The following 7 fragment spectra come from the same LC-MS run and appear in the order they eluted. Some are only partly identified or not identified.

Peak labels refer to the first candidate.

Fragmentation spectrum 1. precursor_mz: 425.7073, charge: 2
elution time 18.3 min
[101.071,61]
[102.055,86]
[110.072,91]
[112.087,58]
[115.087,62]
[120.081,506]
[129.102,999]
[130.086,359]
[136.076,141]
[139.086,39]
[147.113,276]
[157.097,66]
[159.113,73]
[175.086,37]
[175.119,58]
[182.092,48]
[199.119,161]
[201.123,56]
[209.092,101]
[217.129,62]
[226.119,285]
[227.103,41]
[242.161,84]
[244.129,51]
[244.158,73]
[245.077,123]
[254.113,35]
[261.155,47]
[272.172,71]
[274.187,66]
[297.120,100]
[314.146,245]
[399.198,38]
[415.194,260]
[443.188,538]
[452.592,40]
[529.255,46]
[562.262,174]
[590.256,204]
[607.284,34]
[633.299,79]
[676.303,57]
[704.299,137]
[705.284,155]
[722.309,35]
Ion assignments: none
Matches: none found

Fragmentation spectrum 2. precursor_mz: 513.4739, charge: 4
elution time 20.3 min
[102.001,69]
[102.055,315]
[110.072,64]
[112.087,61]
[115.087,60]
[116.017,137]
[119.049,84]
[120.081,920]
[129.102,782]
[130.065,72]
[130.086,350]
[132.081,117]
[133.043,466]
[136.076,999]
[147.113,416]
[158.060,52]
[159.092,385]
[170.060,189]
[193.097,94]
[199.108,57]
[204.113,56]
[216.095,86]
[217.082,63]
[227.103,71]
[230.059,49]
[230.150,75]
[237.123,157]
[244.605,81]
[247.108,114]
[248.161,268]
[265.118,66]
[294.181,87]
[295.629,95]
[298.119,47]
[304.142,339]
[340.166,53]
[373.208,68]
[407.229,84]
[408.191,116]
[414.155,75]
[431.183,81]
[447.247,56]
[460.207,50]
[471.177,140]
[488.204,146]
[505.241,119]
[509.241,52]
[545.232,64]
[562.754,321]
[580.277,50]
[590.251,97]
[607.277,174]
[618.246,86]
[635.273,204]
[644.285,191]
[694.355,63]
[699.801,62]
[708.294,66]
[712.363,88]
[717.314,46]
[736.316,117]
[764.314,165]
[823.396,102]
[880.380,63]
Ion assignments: 147.113: y1 | 248.161: y2 | 408.191: y3 | 509.241: y4 | 580.277: y5 | 562.754: y10^2 | 644.285: y11^2 | 431.183: b3 | 216.095: b3^2 | 488.204: b4 | 244.605: b4^2 | 635.273: b5 | 764.314: b6 | 129.102: y1-H2O | 130.086: y1-NH3 | 230.150: y2-H2O | 699.801: y12-H2O^2 | 414.155: b3-NH3 | 471.177: b4-NH3 | 618.246: b5-NH3 | 133.043: a1 | 460.207: a4 | 607.277: a5 | 736.316: a6 | 217.082: int. SE | 102.055: immonium E | 112.087: immonium R-NH3 | 120.081: immonium F | 136.076: immonium Y
Matches: {"C[Carbamidomethyl]NRGFEYSERGDATC[Carbamidomethyl]TK": "confident, 99%"}
Explained intensity: 67%

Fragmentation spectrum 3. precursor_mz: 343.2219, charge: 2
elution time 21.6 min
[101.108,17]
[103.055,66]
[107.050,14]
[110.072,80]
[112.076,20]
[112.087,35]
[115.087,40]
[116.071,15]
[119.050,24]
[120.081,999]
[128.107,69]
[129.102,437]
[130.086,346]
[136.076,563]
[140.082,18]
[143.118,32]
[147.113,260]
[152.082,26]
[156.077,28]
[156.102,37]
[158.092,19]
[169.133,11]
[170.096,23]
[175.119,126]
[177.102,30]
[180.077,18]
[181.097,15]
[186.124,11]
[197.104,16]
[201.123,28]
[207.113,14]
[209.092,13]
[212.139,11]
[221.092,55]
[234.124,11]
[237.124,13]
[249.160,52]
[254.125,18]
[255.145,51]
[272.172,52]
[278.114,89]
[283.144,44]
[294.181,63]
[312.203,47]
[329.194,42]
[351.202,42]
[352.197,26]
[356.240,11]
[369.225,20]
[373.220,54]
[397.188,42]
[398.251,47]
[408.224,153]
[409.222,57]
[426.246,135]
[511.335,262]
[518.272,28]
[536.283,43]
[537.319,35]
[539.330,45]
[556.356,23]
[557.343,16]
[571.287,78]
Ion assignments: 147.113: y1 | 557.343: y6 | 186.124: b2 | 539.330: b6 | 129.102: y1-H2O | 130.086: y1-NH3 | 101.108: a1 | 511.335: a6
Matches: {"KGKGAPK": "leaning, 80%"}

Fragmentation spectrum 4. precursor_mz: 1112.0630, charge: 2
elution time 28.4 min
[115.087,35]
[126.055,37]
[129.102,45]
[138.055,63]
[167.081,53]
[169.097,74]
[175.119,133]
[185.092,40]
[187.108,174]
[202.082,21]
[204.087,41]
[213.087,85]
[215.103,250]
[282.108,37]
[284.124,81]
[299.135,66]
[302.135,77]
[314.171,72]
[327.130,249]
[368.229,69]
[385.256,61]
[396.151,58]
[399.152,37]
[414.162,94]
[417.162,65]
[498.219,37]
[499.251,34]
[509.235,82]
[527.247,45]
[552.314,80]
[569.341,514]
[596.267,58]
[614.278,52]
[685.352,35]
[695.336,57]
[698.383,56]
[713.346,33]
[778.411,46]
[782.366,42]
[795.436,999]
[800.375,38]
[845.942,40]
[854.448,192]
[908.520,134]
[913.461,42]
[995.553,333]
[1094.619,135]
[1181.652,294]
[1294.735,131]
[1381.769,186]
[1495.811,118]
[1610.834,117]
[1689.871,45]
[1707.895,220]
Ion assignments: 175.119: y1 | 913.461: y19^2 | 1381.769: b14 | 1495.811: b16 | 1610.834: b17 | 1707.895: b18 | 854.448: b18^2 | 596.267: y5-NH3 | 1689.871: b18-H2O | 845.942: b18-NH3^2 | 327.130: int. GGDP | 399.152: int. GDPE
Matches: {"FLHVVAGADTKGKGGGDPEDPR": "fairly confident, 90%"}
Explained intensity: 23%

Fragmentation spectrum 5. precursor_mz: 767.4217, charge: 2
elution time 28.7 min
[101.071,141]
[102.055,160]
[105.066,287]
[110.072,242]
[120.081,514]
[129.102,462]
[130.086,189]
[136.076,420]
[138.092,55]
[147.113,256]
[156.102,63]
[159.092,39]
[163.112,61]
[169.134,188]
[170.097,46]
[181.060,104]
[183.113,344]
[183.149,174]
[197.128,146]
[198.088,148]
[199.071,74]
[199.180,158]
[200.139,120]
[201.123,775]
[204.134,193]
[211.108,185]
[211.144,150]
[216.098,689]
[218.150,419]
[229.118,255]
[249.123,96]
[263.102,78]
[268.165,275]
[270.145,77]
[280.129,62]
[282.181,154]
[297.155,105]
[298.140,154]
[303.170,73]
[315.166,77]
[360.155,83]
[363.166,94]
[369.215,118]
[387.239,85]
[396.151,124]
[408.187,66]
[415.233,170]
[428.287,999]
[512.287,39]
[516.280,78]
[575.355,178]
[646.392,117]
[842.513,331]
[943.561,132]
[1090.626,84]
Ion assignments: 147.113: y1 | 218.150: y2 | 428.287: y4 | 575.355: y5 | 646.392: y6 | 842.513: y8 | 943.561: y9 | 1090.626: y10 | 229.118: b2 | 129.102: y1-H2O | 130.086: y1-NH3 | 200.139: y2-H2O | 211.108: b2-H2O | 298.140: b3-H2O | 102.055: a1 | 201.123: a2 | 169.134: int. PV-CO | 183.149: int. PI-CO | 197.128: int. PV | 198.088: int. SQ-H2O | 211.144: int. PI | 216.098: int. SQ | 249.123: int. FT | 268.165: int. PVA | 282.181: int. PIA | 297.155: int. VSQ-H2O | 315.166: int. VSQ | 363.166: int. SQF | 369.215: int. TPVA | 415.233: int. PVAF | 512.287: int. PVAFP | 101.071: immonium Q | 120.081: immonium F
Matches: {"EVSQFTPVAFPIAK": "confident, 99%"}
Explained intensity: 74%

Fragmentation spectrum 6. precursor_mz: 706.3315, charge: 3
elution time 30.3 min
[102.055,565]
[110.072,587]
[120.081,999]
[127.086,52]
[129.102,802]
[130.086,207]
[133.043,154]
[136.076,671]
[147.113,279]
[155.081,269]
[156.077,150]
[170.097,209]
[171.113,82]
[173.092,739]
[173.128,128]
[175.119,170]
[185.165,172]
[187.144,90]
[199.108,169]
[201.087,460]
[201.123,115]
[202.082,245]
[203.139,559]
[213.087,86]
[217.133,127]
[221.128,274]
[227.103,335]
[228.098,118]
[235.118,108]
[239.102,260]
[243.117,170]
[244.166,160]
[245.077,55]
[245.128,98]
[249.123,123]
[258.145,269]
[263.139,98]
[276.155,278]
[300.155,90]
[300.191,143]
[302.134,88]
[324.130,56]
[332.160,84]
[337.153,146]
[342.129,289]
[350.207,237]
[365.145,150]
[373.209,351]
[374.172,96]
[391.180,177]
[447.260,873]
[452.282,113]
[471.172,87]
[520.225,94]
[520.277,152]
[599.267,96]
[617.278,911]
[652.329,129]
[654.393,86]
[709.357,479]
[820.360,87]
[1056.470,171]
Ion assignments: none
Matches: unknown

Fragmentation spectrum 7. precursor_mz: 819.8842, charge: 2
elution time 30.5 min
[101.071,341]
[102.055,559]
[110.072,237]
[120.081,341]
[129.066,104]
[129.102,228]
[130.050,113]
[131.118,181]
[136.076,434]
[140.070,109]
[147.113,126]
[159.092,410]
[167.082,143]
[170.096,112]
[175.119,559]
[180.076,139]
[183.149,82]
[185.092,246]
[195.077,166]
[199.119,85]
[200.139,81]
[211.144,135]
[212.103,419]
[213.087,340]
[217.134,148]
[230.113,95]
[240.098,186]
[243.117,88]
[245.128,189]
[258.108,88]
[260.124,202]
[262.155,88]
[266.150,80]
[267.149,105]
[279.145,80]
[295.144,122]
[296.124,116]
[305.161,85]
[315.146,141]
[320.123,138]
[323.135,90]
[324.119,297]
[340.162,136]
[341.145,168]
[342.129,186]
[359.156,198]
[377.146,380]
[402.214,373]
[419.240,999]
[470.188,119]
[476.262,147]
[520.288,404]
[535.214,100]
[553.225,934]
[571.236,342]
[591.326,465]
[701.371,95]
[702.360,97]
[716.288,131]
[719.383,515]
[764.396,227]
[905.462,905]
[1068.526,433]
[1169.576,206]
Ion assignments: 175.119: y1 | 419.240: y3 | 520.288: y4 | 591.326: y5 | 719.383: y6 | 905.462: y7 | 1068.526: y8 | 1169.576: y9 | 213.087: b2 | 342.129: b3 | 470.188: b4 | 571.236: b5 | 305.161: y2-NH3 | 402.214: y3-NH3 | 701.371: y6-H2O | 702.360: y6-NH3 | 195.077: b2-H2O | 324.119: b3-H2O | 553.225: b5-H2O | 716.288: b6-H2O | 185.092: a2 | 212.103: int. QT-H2O | 217.134: int. PF-CO | 230.113: int. QT | 240.098: int. EQ-H2O | 245.128: int. PF | 258.108: int. EQ | 315.146: int. WQ | 341.145: int. TEQ-H2O | 359.156: int. TEQ | 101.071: immonium Q | 102.055: immonium E | 120.081: immonium F | 136.076: immonium Y | 159.092: immonium W
Matches: {"[Gln->pyro-Glu]-QTEQTYWQATPFR": "confident, 99%"}
Explained intensity: 75%

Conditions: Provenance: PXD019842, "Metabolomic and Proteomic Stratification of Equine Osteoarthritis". The origin of the sample is Equus caballus. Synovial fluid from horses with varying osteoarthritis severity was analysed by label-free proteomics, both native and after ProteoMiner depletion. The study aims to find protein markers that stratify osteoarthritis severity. Enzymatic digestion was performed using trypsin. Instrument: Q Exactive.